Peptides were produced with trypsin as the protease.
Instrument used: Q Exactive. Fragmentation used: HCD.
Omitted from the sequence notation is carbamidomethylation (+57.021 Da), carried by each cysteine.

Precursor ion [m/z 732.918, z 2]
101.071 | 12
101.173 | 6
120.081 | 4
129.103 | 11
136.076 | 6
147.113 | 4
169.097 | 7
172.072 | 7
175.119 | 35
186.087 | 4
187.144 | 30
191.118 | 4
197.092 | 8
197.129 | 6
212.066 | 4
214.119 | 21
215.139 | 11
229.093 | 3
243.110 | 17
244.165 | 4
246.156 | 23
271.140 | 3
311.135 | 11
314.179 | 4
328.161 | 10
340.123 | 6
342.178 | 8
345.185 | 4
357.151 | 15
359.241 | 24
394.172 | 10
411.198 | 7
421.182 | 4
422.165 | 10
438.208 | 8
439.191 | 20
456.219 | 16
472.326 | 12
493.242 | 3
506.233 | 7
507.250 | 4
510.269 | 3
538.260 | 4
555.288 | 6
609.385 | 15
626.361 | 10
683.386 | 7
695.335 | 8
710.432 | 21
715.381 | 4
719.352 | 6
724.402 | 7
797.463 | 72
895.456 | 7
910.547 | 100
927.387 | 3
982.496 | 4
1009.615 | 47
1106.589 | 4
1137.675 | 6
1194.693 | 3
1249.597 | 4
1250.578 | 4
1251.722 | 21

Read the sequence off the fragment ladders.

The precursor's neutral mass is 1463.821 Da, given m/z 732.918 and charge 2+.

Start at 19.018 (water plus a proton) and follow the y series from the C-terminus:
y1 175.119: +156.101 = R
y2 246.156: +71.037 = A
y3 359.241: +113.085 = L/I
y4 472.326: +113.085 = L/I
y5 609.385: +137.059 = H
y6 710.432: +101.047 = T
y7 797.463: +87.031 = S
y8 910.547: +113.084 = L/I
y9 1009.615: +99.068 = V
y10 1137.675: +128.060 = Q
y11 1194.693: +57.018 = G
y12 1251.722: +57.029 = G
From the last y ion up to MH+: 213.11 = perhaps G + R, or N + V (order unknown)

Here is the b series, read from the N-terminus and starting from a proton (1.007):
b2 214.119: +213.112 = perhaps G + R, or N + V (order unknown)
b3 271.140: +57.021 = G
b4 328.161: +57.021 = G
b5 456.219: +128.058 = Q
b6 555.288: +99.069 = V
b 1106.589: +551.301 = an open gap
Spacing between the final b ion and MH+ minus water: 340.23 = an open gap

What the steps support is [gap 213.112]GGQVLSTHLLAR; they leave the rest open. Any L could be I.

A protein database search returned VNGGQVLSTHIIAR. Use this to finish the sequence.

Gap 213.112 -> VN (213.111)
Peptide mass: 1463.821 Da (calculated).

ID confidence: 0.99
Marked peaks:
910.547 → y8
797.463 → y7
1009.615 → y9
175.119 → y1
359.241 → y3
246.156 → y2
710.432 → y6
214.119 → b2
1251.722 → y12
439.191 → b5-NH3
243.110 → internal GGQ
456.219 → b5
357.151 → internal NGGQ
609.385 → y5
472.326 → y4
101.071 → Imm-Q
311.135 → b4-NH3
626.361 → y12++
328.161 → b4
197.092 → b2-NH3
438.208 → b5-H2O
342.178 → internal GGQV
724.402 → precursor-NH3++
683.386 → y13++
172.072 → internal NG
1137.675 → y10
555.288 → b6
186.087 → internal GQ
538.260 → b6-NH3
1106.589 → b11
271.140 → b3
1194.693 → y11
229.093 → internal NGG